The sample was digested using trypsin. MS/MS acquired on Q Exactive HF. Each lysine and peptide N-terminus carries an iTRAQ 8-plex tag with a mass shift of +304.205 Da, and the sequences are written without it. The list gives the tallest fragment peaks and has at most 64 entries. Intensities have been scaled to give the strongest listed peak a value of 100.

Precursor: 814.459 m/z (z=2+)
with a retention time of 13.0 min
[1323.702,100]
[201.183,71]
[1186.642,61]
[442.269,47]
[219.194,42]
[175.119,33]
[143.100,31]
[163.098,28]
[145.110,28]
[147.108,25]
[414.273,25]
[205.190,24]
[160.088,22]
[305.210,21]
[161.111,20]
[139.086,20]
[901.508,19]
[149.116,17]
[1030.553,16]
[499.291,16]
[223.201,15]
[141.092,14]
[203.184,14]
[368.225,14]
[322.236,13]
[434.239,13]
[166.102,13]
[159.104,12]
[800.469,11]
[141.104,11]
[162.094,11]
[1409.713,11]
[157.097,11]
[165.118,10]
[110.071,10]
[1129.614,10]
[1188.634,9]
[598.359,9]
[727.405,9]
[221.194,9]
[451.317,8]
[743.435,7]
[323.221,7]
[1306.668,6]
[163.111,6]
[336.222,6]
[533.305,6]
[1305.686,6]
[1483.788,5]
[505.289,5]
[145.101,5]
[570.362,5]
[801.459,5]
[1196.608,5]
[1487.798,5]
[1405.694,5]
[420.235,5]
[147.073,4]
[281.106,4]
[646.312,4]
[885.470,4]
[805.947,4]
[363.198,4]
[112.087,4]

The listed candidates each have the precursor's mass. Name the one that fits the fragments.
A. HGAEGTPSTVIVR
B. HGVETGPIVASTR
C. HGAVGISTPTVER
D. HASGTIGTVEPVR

Which one? B, HGVETGPIVASTR. Series b and y, matched ions: 6 for A, 15 for B, 6 for C and 4 for D.

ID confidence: 0.99
What each peak is: {"immonium H": 110.07, "immonium R-NH3": 112.09, "y1": 175.12, "tag ion": 305.21, "y3": 363.20, "a1": 414.27, "y4": 434.24, "b1": 442.27, "b2": 499.29, "y5": 533.31, "a3": 570.36, "b3": 598.36, "b4": 727.41, "y7": 743.44, "y8": 800.47, "parent-NH3^2": 805.95, "b6": 885.47, "y9": 901.51, "y10": 1030.55, "y11": 1129.61, "y12": 1186.64}